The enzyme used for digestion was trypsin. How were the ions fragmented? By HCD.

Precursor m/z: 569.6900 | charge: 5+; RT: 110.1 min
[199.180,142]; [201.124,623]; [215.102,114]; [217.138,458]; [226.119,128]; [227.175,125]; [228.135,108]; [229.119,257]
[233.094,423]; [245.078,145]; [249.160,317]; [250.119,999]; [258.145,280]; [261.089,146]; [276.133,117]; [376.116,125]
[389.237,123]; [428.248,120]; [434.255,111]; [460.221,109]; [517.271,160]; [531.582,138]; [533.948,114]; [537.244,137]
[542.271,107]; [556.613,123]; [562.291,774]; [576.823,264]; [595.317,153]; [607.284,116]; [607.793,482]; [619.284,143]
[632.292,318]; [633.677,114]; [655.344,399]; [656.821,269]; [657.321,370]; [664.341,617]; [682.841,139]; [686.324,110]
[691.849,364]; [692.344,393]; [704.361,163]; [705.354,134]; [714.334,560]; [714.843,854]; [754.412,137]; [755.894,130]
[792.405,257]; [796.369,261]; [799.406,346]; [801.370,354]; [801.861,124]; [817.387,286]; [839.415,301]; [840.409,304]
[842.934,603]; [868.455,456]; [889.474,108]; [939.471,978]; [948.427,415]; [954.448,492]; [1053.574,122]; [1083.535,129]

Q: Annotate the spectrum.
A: {"a(2)": 217.138, "y(2)-H2O": 258.145, "int. MED": 376.116, "y(3)": 389.237, "int. KAEM": 460.221, "y(15)^3": 562.291, "y(10)^2": 576.823, "y(16)^3": 595.317, "y(5)": 655.344, "y(12)-H2O^2": 682.841, "y(12)^2": 691.849, "y(6)": 754.412, "y(13)^2": 755.894, "y(14)^2": 799.406, "y(15)^2": 842.934, "y(7)": 868.455, "b(8)": 948.427, "y(9)": 1053.574}

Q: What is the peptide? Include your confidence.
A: MLKAEMEDLVSSKDDVGKNVHELEK
Confidence in the match: high, 99%
Close rivals: n/a

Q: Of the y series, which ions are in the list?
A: y3, y5, y6, y7, y9, y10, y12, y13, y14, y15 and y16.